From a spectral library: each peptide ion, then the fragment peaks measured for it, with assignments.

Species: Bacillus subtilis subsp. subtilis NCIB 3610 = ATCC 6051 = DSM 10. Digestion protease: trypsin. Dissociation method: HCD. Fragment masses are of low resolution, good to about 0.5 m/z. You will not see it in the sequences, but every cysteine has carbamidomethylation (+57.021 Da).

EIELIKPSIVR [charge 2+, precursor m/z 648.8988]
-----
201.04:8%
213.10:7%
215.12:69% a2
217.12:12%
225.05:24% b2-H2O
226.07:9%
227.09:20%
228.06:8%
229.20:9%
233.22:10%
242.16:11%
243.10:52% b2
244.02:12%
251.22:8%
260.14:9%
261.13:11%
276.08:21%
298.19:10%
299.33:7%
326.19:25%
340.24:28%
341.20:7%
343.21:37%
344.20:18%
350.34:12% y6²⁺
354.17:37% b3-H2O
355.22:9% b3-H2O+i
360.17:7%
372.12:48% b3
373.16:12% b3+i
374.18:13%
376.06:7%
389.18:25%
407.19:9%
407.83:16%
422.90:11%
457.22:11% a4 or y4-NH3
463.54:22% y8²⁺
467.28:15%
474.19:18% y4
475.31:17%
485.18:21% b4
519.08:12%
527.93:26% y9²⁺
536.10:22%
553.37:8% y5-H2O
554.39:11%
571.29:100% y5
572.35:16% y5+i
584.55:10% y10²⁺
621.08:7%
631.19:12%
640.08:47% prec-H2O²⁺
699.37:71% y6
700.47:18% y6+i
812.40:47% y7
813.34:35%
814.37:52%
815.40:10%
925.59:30% y8
926.69:10% y8+i
1054.56:27% y9
1055.52:23% y9+i
1194.51:10%
-----
Confidence in the match: 99%

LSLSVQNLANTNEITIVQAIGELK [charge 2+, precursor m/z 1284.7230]
-----
201.08:13% b2
228.19:14%
243.11:15% y2-NH3
244.10:15%
260.15:30% y2
296.23:12% b3-H2O
315.29:14%
351.05:16%
356.20:15%
359.22:10%
369.13:26%
383.22:25% b4-H2O
401.26:18% b4
410.16:13%
425.22:17%
426.16:14%
446.22:100% y4
447.21:31% y4+i
455.00:15%
472.23:17% a5
482.13:32%
496.31:12%
500.15:17% b5
515.24:12%
524.14:11%
525.14:13%
538.29:11%
542.25:16% y5-NH3
559.32:42% y5
593.19:12%
594.16:11%
595.22:11%
610.12:19%
611.15:11%
628.17:17% b6
630.26:39% y6
631.25:26%
643.23:11%
706.29:11%
707.32:28%
724.36:23% b7-H2O
725.24:16%
739.95:10%
741.27:23%
742.21:22%
743.13:12%
758.37:39% y7
759.36:25% y7+i
796.12:11%
820.55:11%
838.23:18%
855.74:27%
857.40:65% y8
858.33:37% y8+i
908.35:15%
910.58:10%
926.45:14% b9
927.57:12%
970.31:13%
971.33:15%
1071.57:40% y10
1072.59:37%
1184.82:10% y11 or y22²⁺
1185.80:13%
-----
Confidence in the match: 99%